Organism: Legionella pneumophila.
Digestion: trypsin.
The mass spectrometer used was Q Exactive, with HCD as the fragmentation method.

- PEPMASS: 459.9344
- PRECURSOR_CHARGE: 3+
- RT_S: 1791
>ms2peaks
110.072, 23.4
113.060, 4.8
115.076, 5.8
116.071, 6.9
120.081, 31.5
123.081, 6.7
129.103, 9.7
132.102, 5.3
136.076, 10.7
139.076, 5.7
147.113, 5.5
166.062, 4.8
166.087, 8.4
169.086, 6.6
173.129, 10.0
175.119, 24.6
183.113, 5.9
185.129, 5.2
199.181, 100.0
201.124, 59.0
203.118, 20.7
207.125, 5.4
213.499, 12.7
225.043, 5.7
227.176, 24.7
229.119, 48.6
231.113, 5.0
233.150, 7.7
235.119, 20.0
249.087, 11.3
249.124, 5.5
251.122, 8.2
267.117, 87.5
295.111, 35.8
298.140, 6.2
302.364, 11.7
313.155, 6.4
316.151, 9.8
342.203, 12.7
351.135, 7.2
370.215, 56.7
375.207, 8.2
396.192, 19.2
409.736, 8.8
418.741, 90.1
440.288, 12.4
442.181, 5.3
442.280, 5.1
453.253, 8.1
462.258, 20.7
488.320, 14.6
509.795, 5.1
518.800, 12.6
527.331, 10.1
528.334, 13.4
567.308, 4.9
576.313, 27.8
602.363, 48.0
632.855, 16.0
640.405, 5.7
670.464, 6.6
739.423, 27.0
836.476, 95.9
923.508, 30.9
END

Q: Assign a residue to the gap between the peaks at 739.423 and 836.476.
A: Taking the difference yields 97.053, in agreement with proline (P), residue mass 97.053.

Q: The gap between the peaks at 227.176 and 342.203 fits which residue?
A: Peak-to-peak difference 115.027; matches aspartate (D), residue mass 115.027.

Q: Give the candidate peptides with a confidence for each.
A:
1) ILDLSPHNSLIR: almost certain

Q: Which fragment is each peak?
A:
a2	199.181
y7	836.476
y7(2+)	418.741
LS internal	201.124
y6(2+)	370.215
LD internal	229.119
y5	602.363
y8	923.508
y10(2+)	576.313
y6	739.423
b2	227.176
y1	175.119
imm. H	110.072
y8(2+)	462.258
PH internal	235.119
y11(2+)	632.855
y4	488.320
b3	342.203
y9(2+)	518.800
LS-28 internal	173.129
DLS internal	316.151
y7-18(2+)	409.736
y8-18(2+)	453.253
DLS-18 internal	298.140
LS-18 internal	183.113
PH-28 internal	207.125
y9-18(2+)	509.795
y10-18(2+)	567.308

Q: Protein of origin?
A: Class I poly(R)-hydroxyalkanoic acid synthase (phaC, A0A4Q5N754), residues 256 to 267 (shared; other genes: 2).

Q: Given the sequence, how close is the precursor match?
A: Theory gives m/z 459.9331; the error is then +2.7 ppm.